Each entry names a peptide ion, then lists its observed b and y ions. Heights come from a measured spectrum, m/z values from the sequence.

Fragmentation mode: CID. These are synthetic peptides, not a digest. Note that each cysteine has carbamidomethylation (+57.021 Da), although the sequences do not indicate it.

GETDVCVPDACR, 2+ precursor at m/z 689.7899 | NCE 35
288.1190 11 b3
335.1496 2 y2
359.1711 5 y6^2
403.1460 4 b4
406.1867 7 y3
439.1864 4 y7^2
502.2144 15 b5
521.2137 14 y4
546.2341 4 y9^2
596.7579 16 y10^2
618.2664 100 y5
661.2792 7 y11^2
662.2450 41 b6
717.3348 17 y6
761.3134 45 b7
858.3662 5 b8
877.3655 47 y7
973.3931 3 b9
976.4339 7 y8
1044.4303 4 b10
1091.4608 21 y9
1192.5085 1 y10
1204.4609 7 b11
1321.5511 1 y11

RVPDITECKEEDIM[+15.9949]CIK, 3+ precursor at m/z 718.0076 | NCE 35
256.1768 8 b2
260.1969 3 y2
284.1351 1 y4^2
291.1739 1 b5^2
340.6771 1 y5^2
341.6978 2 b6^2
353.2296 1 b3
398.1906 2 y6^2
406.2191 1 b7^2
420.2275 14 y3
462.7119 1 y7^2
468.2565 77 b4
486.2344 4 b8^2
527.2332 1 y8^2
550.2819 6 b9^2
567.2629 21 y4
581.3406 30 b5
614.8032 25 b10^2
671.2960 56 y10^2
679.3245 28 b11^2
680.3470 59 y5
682.3882 36 b6
735.8173 4 y11^2
736.8380 63 b12^2
786.3411 6 y12^2
793.3799 22 b13^2
795.3739 29 y6
811.4308 100 b7
842.8832 61 y13^2
866.8976 13 b14^2
900.3967 1 y14^2
924.4165 40 y7
946.9130 11 b15^2
948.9230 9 y15^2
971.4615 53 b8
998.4572 4 y16^2
1003.4550 17 b16^2
1053.4591 49 y8
1099.5564 13 b9
1181.5541 8 y9
1228.5990 1 b10
1341.5847 3 y10
1357.6416 1 b11
1470.6273 1 y11
1472.6686 1 b12
1571.6750 1 y12
1585.7527 1 b13
1732.7881 1 b14

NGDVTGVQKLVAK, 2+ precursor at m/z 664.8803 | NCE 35
218.1499 13 y2
287.0986 28 b3
317.2183 11 y3
343.7316 1 y6^2
386.1670 13 b4
393.2658 1 y7^2
421.7766 3 y8^2
430.3024 12 y4
450.2327 2 b9^2
472.3004 11 y9^2
487.2147 7 b5
506.7747 5 b10^2
521.8346 71 y10^2
544.2361 3 b6
556.3090 3 b11^2
558.3973 12 y5
579.3481 15 y11^2
607.8588 25 y12^2
643.3046 12 b7
686.4559 20 y6
771.3632 5 b8
785.5244 11 y7
842.5458 68 y8
899.4581 5 b9
943.5935 100 y9
1012.5422 20 b10
1042.6619 17 y10
1111.6106 41 b11
1157.6888 3 y11
1182.6477 21 b12

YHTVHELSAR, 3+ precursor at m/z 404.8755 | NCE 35
151.0684 1 b2^2
167.0977 2 y3^2
175.1190 18 y1
246.1561 5 y2
251.1264 1 b4^2
288.1610 5 y5^2
301.1295 49 b2
319.6559 30 b5^2
333.1881 31 y3
356.6905 37 y6^2
384.1772 65 b6^2
406.2247 1 y7^2
440.7192 20 b7^2
446.2722 33 y4
456.7485 100 y8^2
484.2352 7 b8^2
501.2456 7 b4
519.7538 4 b9^2
525.2780 32 y9^2
575.3148 33 y5
638.3045 6 b5
712.3737 6 y6
767.3471 2 b6

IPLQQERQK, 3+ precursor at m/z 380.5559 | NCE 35
138.0893 1 y2^2
147.1128 1 y1
211.1441 8 b2
216.1399 2 y3^2
275.1714 1 y2
280.6612 1 y4^2
324.2282 1 b3
344.6905 2 y5^2
408.7198 6 y6^2
431.2725 2 y3
452.2867 1 b4
497.2774 2 b8^2
513.7881 100 y8^2
560.3151 1 y4
580.3453 1 b5
688.3737 1 y5
709.3879 1 b6
816.4323 1 y6
865.4890 1 b7
929.5163 1 y7

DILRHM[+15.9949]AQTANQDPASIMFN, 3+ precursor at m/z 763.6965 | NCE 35
229.1183 1 b2
280.1292 7 y2
318.1848 1 b5^2
342.2024 1 b3
411.1697 6 y3
427.2211 5 b7^2
491.2504 2 b8^2
498.3035 2 b4
524.2537 3 y4
577.2928 6 b10^2
611.2858 4 y5
634.3142 6 b11^2
635.3624 4 b5
682.3229 7 y6
698.3435 33 b12^2
755.8570 48 b13^2
779.3756 4 y7
782.3978 2 b6
804.3834 1 b14^2
839.9019 5 b15^2
853.4349 1 b7
883.4180 10 b16^2
894.4026 6 y8
896.3931 3 y16^2
939.9600 40 b17^2
974.4437 6 y17^2
981.4935 3 b8
1005.4802 100 b18^2
1022.4612 7 y9
1030.9857 4 y18^2
1079.0144 50 b19^2
1082.5411 3 b9
1087.5277 1 y19^2
1136.5040 2 y10
1153.5782 2 b10
1207.5413 1 y11
1267.6212 1 b11
1308.5889 1 y12
1395.6798 1 b12
1510.7067 1 b13

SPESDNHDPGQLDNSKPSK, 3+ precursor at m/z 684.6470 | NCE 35
230.1499 1 y4^2
234.1448 1 y2
273.6659 1 y5^2
314.1347 5 b3
330.6874 3 y6^2
331.1976 18 y3
384.1514 1 b7^2
388.2009 2 y7^2
401.1667 1 b4
441.6649 4 b8^2
444.7429 6 y8^2
459.2926 3 y4
490.1912 1 b9^2
508.7722 3 y9^2
516.1936 4 b5
518.7020 1 b10^2
537.2829 3 y10^2
546.3246 3 y5
582.7313 10 b11^2
585.8093 100 y11^2
630.2366 5 b6
639.2733 6 b12^2
643.3228 7 y12^2
660.3675 15 y6
696.7867 5 b13^2
711.8522 3 y13^2
753.8082 3 b14^2
767.2955 3 b7
768.8737 7 y14^2
775.3945 22 y7
797.3242 4 b15^2
826.3871 7 y15^2
861.3717 23 b16^2
869.9032 41 y16^2
882.3224 72 b8
888.4785 20 y8
909.8981 2 b17^2
934.4245 23 y17^2
953.4141 4 b18^2
979.3752 1 b9
982.9509 1 y18^2
1016.5371 1 y9
1036.3966 3 b10
1073.5586 2 y10
1164.4552 5 b11
1170.6113 11 y11
1277.5393 1 b12
1285.6383 1 y12
1392.5663 2 b13
1422.6971 1 y13
1506.6091 1 b14
1593.6412 1 b15